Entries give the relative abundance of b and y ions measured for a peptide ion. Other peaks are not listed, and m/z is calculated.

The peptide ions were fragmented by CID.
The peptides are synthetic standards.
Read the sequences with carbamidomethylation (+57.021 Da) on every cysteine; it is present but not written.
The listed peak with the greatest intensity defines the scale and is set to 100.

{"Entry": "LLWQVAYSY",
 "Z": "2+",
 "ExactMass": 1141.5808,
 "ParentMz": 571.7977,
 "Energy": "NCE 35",
 "mass_to_charge": [961.514, 916.420, 874.482, 730.341, 711.419, 640.382, 602.282, 541.313, 503.214, 432.177, 413.255, 269.113, 227.175, 182.081],
 "i": [29, 23, 49, 6, 100, 60, 23, 23, 57, 94, 6, 54, 9, 23],
 "ann": ["b8", "y7", "b7", "y6", "b6", "b5", "y5", "b4", "y4", "y3", "b3", "y2", "b2", "y1"]}

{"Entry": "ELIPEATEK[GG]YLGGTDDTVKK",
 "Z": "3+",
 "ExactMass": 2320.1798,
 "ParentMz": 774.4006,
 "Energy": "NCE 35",
 "mass_to_charge": [1040.034, 983.492, 974.463, 934.965, 920.468, 870.444, 834.926, 719.880, 644.825, 590.351, 460.738, 356.218, 243.134],
 "i": [16, 100, 7, 7, 7, 9, 4, 2, 2, 2, 2, 4, 7],
 "ann": ["y18²⁺", "y17²⁺", "b17²⁺", "y16²⁺", "y9", "y15²⁺", "y14²⁺", "y12²⁺", "b10²⁺", "y5", "y9²⁺", "b3", "b2"]}

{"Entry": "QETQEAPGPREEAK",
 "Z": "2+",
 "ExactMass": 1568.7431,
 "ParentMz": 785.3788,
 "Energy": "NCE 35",
 "mass_to_charge": [1441.692, 1423.645, 1352.608, 1312.649, 1223.565, 1083.543, 954.500, 883.463, 841.369, 729.389, 721.350, 712.326, 687.294, 676.807, 656.828, 616.257, 612.286, 542.275, 476.235, 442.235, 359.156, 347.193, 258.108],
 "i": [3, 2, 19, 3, 4, 7, 39, 100, 3, 11, 7, 23, 14, 5, 28, 8, 2, 1, 3, 2, 5, 3, 7],
 "ann": ["y13", "b13", "b12", "y12", "b11", "y10", "y9", "y8", "b8", "y6", "y13²⁺", "b13²⁺", "b6", "b12²⁺", "y12²⁺", "b5", "b11²⁺", "y10²⁺", "y4", "y8²⁺", "b3", "y3", "b2"]}

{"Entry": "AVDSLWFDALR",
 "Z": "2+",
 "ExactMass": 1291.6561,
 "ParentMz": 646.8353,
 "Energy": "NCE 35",
 "mass_to_charge": [1122.558, 1118.552, 1007.531, 1005.468, 934.430, 920.499, 819.404, 807.415, 672.335, 621.336, 611.317, 561.783, 486.256, 474.267, 373.172, 359.240, 288.203, 286.140],
 "i": [17, 5, 7, 3, 4, 8, 9, 100, 13, 38, 2, 4, 18, 17, 4, 5, 4, 4],
 "ann": ["y9", "b10", "y8", "b9", "b8", "y7", "b7", "y6", "b6", "y5", "y10²⁺", "y9²⁺", "b5", "y4", "b4", "y3", "y2", "b3"]}

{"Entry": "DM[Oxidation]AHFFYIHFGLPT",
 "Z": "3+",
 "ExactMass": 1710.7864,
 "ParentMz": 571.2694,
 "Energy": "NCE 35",
 "mass_to_charge": [1041.450, 928.366, 748.345, 691.803, 663.292, 589.758, 521.229, 464.687, 217.118],
 "i": [2, 2, 100, 7, 2, 4, 1, 1, 6],
 "ann": ["b8", "b7", "b12²⁺", "b11²⁺", "b10²⁺", "b9²⁺", "b8²⁺", "b7²⁺", "y2"]}

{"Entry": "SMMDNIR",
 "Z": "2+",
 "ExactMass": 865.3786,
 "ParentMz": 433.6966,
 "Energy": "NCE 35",
 "mass_to_charge": [692.274, 648.313, 517.273, 465.147, 402.246, 390.181, 350.120, 324.660, 288.203, 219.080, 175.119],
 "i": [1, 100, 17, 2, 3, 3, 4, 6, 1, 25, 2],
 "ann": ["b6", "y5", "y4", "b4", "y3", "y6²⁺", "b3", "y5²⁺", "y2", "b2", "y1"]}

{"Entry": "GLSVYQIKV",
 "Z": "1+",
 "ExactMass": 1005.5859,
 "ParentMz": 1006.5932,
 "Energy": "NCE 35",
 "mass_to_charge": [889.514, 836.488, 761.419, 749.456, 650.387, 648.335, 520.277, 487.324, 359.265, 357.213],
 "i": [16, 25, 100, 12, 49, 36, 11, 15, 5, 4],
 "ann": ["b8", "y7", "b7", "y6", "y5", "b6", "b5", "y4", "y3", "b4"]}

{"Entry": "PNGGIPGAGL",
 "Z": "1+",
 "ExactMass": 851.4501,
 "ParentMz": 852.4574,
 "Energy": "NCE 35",
 "mass_to_charge": [721.363, 664.341, 641.362, 593.304, 527.319, 439.230, 414.235],
 "i": [9, 14, 2, 2, 2, 7, 100],
 "ann": ["b9", "b8", "y8", "b7", "y6", "b5", "y5"]}

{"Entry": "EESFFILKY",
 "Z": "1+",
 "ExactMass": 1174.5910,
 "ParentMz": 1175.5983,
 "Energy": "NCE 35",
 "mass_to_charge": [1046.556, 994.524, 917.513, 866.429, 830.481, 753.345, 683.413, 640.261, 536.344, 493.193, 423.260, 346.124],
 "i": [23, 30, 67, 82, 30, 100, 28, 37, 32, 53, 22, 13],
 "ann": ["y8", "b8", "y7", "b7", "y6", "b6", "y5", "b5", "y4", "b4", "y3", "b3"]}